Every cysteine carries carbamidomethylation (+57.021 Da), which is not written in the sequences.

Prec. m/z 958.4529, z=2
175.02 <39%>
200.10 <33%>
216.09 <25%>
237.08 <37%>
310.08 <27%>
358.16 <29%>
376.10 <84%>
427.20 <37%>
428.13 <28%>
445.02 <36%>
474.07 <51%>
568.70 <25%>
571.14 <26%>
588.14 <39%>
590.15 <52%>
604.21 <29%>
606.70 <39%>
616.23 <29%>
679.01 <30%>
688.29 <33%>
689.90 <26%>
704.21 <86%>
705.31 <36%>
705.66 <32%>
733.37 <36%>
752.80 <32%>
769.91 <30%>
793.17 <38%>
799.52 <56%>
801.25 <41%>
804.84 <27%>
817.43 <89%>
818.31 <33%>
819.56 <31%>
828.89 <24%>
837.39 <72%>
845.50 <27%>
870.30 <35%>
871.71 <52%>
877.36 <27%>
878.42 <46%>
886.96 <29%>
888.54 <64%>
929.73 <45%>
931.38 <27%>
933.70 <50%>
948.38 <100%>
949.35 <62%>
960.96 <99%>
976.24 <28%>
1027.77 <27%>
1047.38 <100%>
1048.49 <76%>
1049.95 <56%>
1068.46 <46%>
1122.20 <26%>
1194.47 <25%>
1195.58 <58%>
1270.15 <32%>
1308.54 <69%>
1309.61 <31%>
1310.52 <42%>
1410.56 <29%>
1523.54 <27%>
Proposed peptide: YTQNTNFVMLNVDNSR
Estimated probability: 99%
Could also be: none
Modifications: none | Calculated monoisotopic mass: 1914.8894 Da | Error: +1.0 ppm | Cleavages seen: 9 of 15 | Precursor neutral mass: 1914.891 Da | Stretches of unproven order: T2-T5, N11-D13, N14-S15
Peak assignments: y1 at 175.02 | a2 at 237.08 | y3-H2O at 358.16 | y3 at 376.10 | y5 or b5-H2O at 590.15 | y6 at 704.21 | y6 iso1 at 705.31 | y7 at 817.43 | y7 iso1 at 818.31 | y15++ at 877.36 | y8-NH3 at 931.38 | y8 at 948.38 | y9 at 1047.38 | y9 iso1 at 1048.49 | y10 at 1194.47 | y11 at 1308.54 | y11 iso1 at 1309.61 | y13 or b13-NH3 at 1523.54

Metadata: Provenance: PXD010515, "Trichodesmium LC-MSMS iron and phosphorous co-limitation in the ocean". Source species: Trichodesmium erythraeum IMS101. The sample: strain: IMS101. Proteins were cut into peptides with trypsin. Instrument of acquisition: Orbitrap Fusion. The fragment scans are low resolution (about ±0.5 m/z).